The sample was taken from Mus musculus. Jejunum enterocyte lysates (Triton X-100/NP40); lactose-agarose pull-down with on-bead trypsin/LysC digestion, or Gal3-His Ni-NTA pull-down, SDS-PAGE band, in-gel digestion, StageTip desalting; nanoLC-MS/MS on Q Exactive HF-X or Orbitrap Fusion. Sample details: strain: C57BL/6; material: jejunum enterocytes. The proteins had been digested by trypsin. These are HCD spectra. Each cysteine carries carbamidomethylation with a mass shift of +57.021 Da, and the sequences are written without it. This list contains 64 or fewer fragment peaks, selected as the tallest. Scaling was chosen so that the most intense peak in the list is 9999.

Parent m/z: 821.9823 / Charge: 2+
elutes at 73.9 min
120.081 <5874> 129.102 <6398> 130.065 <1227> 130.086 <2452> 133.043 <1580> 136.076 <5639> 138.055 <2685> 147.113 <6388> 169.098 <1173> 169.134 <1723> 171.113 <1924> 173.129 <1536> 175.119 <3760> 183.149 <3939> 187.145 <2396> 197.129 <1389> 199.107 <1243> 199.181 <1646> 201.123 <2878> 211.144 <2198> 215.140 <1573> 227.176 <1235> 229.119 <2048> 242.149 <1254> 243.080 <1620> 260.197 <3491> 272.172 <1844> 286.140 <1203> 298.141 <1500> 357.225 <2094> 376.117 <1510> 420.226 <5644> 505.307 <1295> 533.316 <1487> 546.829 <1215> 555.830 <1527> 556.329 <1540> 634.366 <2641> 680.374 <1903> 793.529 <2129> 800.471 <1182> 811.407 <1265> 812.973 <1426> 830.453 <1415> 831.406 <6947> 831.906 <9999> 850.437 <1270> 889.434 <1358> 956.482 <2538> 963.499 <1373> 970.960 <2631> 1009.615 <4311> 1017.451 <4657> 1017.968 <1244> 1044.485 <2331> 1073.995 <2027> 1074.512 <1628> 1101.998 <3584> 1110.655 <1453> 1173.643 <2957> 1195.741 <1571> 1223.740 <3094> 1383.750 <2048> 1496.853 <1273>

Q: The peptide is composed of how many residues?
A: Peptide length = 14 residues.

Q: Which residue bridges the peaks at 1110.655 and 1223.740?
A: The observed gap, 113.085, agrees with the residue mass of leucine or isoleucine (L/I), 113.084.

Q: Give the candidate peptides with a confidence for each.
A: VTRLPLLTDTLCLK (99%)

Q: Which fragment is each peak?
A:
y1: 147.113
y2: 260.197
y3: 420.226
y4: 533.316
y5: 634.366
y7: 850.437
y10: 1173.643
b2: 201.123
b3: 357.225
b7: 793.529
b9: 1009.615
b9++: 505.307
b10: 1110.655
b10++: 555.830
b11: 1223.740
b12: 1383.750
b13: 1496.853
y1-H2O: 129.102
y1-NH3: 130.086
b10-H2O++: 546.829
a2: 173.129
a11: 1195.741
precursor-H2O++: 812.973
imm(C(cam)): 133.043
b10++ M+1: 556.329

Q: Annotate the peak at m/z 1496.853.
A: That peak, m/z 1496.853, is b13: the first 13 residues (VTRLPLLTDTLCL), charge 1+.

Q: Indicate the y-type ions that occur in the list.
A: y1, y2, y3, y4, y5, y7 and y10.